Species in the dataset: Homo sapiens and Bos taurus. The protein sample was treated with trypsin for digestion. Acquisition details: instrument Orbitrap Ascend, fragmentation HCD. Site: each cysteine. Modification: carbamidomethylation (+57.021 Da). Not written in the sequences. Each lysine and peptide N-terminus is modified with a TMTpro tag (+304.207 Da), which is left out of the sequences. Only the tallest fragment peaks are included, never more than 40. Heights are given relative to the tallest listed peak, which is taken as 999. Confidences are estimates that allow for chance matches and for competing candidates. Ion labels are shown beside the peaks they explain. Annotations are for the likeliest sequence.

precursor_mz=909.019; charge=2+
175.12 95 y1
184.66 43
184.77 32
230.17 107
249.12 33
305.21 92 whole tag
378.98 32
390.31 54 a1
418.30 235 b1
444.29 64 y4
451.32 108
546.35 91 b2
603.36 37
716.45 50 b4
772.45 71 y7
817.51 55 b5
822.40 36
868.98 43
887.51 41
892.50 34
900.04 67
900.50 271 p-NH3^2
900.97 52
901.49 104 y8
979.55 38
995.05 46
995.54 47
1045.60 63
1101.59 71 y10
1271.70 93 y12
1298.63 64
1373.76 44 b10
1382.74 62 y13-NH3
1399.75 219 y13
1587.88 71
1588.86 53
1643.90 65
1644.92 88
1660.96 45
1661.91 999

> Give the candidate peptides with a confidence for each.
- IQGLTVEQAEAVVR (99%)